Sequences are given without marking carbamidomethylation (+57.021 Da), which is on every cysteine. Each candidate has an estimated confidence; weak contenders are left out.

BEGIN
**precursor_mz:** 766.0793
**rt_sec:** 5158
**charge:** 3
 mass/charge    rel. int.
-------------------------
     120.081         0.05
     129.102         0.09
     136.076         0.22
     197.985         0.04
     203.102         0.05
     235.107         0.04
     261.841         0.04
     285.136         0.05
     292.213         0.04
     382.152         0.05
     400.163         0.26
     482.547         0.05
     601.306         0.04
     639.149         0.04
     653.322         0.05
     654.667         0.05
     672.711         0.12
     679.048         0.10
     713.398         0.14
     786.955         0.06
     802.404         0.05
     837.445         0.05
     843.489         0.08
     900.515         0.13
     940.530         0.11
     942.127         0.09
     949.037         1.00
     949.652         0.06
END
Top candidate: DFHPNLLVYRQSSPPVRLTG (weak)
Peak labels:
ion	m/z
immonium F	120.081
immonium Y	136.076
a2	235.107
int(FH)	285.136
b3-H2O	382.152
b3	400.163
y14²⁺	786.955
y15²⁺	843.489
y16²⁺	900.515
y17-NH3²⁺	940.530
y17²⁺	949.037

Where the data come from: The peptides come from proteins digested with Asp-N. Fragmentation by HCD; spectra measured on Orbitrap Exploris 480.